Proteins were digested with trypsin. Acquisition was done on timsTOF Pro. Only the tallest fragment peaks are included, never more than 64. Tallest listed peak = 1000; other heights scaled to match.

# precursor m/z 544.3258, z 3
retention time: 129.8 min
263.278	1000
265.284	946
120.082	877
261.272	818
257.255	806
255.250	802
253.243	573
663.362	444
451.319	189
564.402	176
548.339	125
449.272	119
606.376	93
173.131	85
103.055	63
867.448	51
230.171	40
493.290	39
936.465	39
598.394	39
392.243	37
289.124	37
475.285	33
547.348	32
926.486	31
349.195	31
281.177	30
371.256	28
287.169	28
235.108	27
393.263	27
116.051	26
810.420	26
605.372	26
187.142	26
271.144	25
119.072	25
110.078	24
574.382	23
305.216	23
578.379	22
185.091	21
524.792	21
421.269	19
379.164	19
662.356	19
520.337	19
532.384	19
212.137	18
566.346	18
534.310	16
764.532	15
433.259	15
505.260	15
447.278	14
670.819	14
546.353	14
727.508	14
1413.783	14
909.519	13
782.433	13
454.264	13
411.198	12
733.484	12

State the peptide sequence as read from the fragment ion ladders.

The neutral mass is 1629.956 Da for the 3+ precursor at m/z 544.3258.

y ladder from the C-terminus, baseline water + proton = 19.018:
y1 451.319: +432.301 = K(+304.21)
y2 564.402: +113.083 = L/I
y4 764.532: +200.130 = tentatively L/I + S, or T + V, order unknown
Beyond the last y ion, up to the whole peptide (MH+): 866.43 = a stretch that the mass alone does not identify

b ions, from the N-terminus, starting at a proton (1.007):
b1 392.243: +391.236 = S with the terminal +304.21
b2 449.272: +57.029 = G
b3 548.339: +99.067 = V
b4 663.362: +115.023 = D
b5 810.420: +147.058 = F
b6 867.448: +57.028 = G

So far the sequence reads (+304.21)-SGVDFG[200.130]LK(+304.21), with masses in place of the unread parts. Leu and Ile weigh the same, so both are written L.

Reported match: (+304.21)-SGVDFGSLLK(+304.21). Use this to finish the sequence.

The gap of 200.130 is SL, calculated 200.116.
Whole peptide: calculated 1629.959 Da, measured 1629.956.

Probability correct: 99%
Fragment assignments: y1 at 451.32, y2 at 564.40, y4 at 764.53, b1 at 392.24, b2 at 449.27, b3 at 548.34, b4 at 663.36, b5 at 810.42, b6 at 867.45, b7-H2O at 936.47, a2 at 421.27, a3 at 520.34, a5 at 782.43, imm(F) at 120.08, intact tag at 305.22